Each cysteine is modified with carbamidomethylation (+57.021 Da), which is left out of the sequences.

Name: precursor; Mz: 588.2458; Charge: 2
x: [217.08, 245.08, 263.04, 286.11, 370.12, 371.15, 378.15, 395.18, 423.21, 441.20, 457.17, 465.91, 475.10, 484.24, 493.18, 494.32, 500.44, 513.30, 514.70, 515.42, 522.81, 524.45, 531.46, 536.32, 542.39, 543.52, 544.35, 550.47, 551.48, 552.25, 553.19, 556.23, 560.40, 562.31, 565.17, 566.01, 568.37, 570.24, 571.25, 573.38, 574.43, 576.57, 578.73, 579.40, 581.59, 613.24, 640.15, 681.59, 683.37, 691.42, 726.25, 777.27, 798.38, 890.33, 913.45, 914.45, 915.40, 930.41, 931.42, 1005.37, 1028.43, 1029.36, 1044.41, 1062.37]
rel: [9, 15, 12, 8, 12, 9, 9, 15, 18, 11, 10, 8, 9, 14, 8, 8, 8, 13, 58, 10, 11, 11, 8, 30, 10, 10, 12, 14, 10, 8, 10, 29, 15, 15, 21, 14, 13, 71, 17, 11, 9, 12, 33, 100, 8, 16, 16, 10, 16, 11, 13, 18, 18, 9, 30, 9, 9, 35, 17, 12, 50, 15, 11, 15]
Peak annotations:
mz,ion
245.08,y2-H2O
263.04,y2
286.11,b3
378.15,y3
475.10,y4-H2O
493.18,y4
514.70,b9++
536.32,b5
579.40,precursor-H2O++
640.15,y5
683.37,b6
777.27,y6
798.38,b7
890.33,y7
913.45,b8
914.45,b8 13C
1005.37,y8
1028.43,b9
1029.36,b9 13C
1044.41,y9-H2O
1062.37,y9
Candidates:
1) LGDIHFDDDE 99%
PTMs: none
Chemical formula: C50H70N12O21
Monoisotopic mass: 1174.4778 Da
Error: -0.7 ppm
Share of listed intensity explained: 43%
Precursor neutral mass: 1174.477 Da
Order not fixed by the main ion series: none

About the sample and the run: The sample: run type: standard; material: synthetic tryptic peptide pool. MS instrument: Orbitrap Fusion ETD | fragmentation: CID. Fragments were measured at unit resolution, so match them within 0.5 m/z. Sample: chemically synthesised peptides.